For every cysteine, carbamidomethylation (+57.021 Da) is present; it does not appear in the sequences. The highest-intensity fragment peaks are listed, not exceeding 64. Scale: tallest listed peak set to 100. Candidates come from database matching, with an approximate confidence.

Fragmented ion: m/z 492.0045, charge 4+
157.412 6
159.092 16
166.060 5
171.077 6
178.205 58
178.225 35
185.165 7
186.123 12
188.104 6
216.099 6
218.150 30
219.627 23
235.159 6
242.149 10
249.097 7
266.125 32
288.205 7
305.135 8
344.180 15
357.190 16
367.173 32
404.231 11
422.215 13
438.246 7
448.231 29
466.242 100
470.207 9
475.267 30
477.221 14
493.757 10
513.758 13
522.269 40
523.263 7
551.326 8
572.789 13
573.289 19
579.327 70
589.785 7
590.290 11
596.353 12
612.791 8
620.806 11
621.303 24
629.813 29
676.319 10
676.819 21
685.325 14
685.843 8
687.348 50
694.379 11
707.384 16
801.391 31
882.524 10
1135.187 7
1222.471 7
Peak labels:
218.150,y2
404.231,y3
475.267,y4
590.290,y5
687.348,y6
344.180,y6(2+)
801.391,y7
493.757,y9(2+)
522.269,y10(2+)
572.789,y11(2+)
629.813,y12(2+)
266.125,b2
367.173,b3
466.242,b4
579.327,b5
707.384,b6
513.758,y10-NH3(2+)
620.806,y12-H2O(2+)
621.303,y12-NH3(2+)
685.325,y13-NH3(2+)
249.097,b2-NH3
448.231,b4-H2O
438.246,a4
186.123,int GK
188.104,int NT-CO
216.099,int NT
242.149,int LQ
357.190,int GGKN
470.207,int PDAW
159.092,immonium W
573.289,y11(2+) M+1
Ranked matches:
1) HQTVLQNTGGKNPDAWAK [0.75]
2) another sequence or form [0.25]

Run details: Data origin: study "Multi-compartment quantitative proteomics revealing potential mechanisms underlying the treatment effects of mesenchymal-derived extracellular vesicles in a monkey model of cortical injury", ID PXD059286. The material is from Macaca mulatta. Aged female rhesus monkeys received a cortical injury to the hand area of primary motor cortex and were given intravenous vehicle (PBS) or mesenchymal stromal cell-derived extracellular vesicles; brain tissue, CSF and plasma proteomes were profiled over time. These runs are depleted plasma collected 14 days after injury, before the second infusion, from six monkeys. Recorded for this sample: material: depleted plasma; health: cortical injury of primary motor cortex; time: 14 days after injury (before second infusion). Proteins were proteolysed with trypsin. Tandem mass spectra were obtained on Orbitrap Fusion Lumos by means of HCD fragmentation.